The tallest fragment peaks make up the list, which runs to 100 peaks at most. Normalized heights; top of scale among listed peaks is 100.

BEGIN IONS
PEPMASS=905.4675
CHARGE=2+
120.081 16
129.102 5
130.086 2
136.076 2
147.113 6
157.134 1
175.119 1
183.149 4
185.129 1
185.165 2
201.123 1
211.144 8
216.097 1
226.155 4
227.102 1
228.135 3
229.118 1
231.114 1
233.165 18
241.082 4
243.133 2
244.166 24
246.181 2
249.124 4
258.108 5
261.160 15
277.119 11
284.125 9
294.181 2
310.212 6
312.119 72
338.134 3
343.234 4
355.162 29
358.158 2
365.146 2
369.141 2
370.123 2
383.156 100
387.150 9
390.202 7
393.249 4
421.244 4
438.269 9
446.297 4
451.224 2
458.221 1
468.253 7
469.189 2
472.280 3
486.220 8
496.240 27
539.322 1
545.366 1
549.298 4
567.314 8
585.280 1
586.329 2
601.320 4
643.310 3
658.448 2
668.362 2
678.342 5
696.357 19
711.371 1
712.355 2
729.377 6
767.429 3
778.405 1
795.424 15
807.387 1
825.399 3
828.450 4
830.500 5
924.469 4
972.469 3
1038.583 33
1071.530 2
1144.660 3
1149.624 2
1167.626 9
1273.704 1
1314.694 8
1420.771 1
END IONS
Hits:
  (pyro)-QEAALFEPLVQEEVPK (0.99)
Theoretical neutral mass: 1808.9196 Da; Share of listed intensity explained: 83%; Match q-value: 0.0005; From protein: Uncharacterized protein LOC118275337 (LOC118275337, A0A9R0DDE1); Precursor neutral mass: 1808.920 Da; Order not fixed by the main ion series: Q1-E2, P8-L9
Assignments:
ion	m/z
imm(F)	120.081
y1-H2O	129.102
y1-NH3	130.086
y1	147.113
int AL-CO	157.134
int PL-CO	183.149
int AL	185.129
int EV-CO	201.123
int PL	211.144
y2-H2O	226.155
int EP	227.102
int VQ	228.135
int EV	229.118
int LF-CO	233.165
b2	241.082
y2	244.166
int FE-CO	249.124
int QE	258.108
int LF	261.160
int FE	277.119
a3	284.125
int PLV	310.212
b3	312.119
y3	343.234
a4	355.162
b4-H2O	365.146
int QEE-H2O	369.141
b4	383.156
int QEE	387.150
int LFE	390.202
int PLVQ	438.269
y4	472.280
int VQEE	486.220
b5	496.240
int PLVQE	567.314
y5	601.320
b6	643.310
int PLVQEE	696.357
y6-H2O	711.371
y6-NH3	712.355
y6	729.377
y7	828.450
y9	1038.583
y10-H2O	1149.624
y10	1167.626
y11	1314.694

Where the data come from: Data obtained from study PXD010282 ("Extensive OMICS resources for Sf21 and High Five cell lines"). Organisms in this study: Spodoptera frugiperda and Trichoplusia ni. Sample details: strain: Sf21; material: cells; extract: tryptic peptides, high pH reversed-phase prefractionated; method: MaxQuant Andromeda peak list, HCD FTMS. enzyme=trypsin. Fragment peaks have been charge-reduced to 1+ wherever their charge could be determined.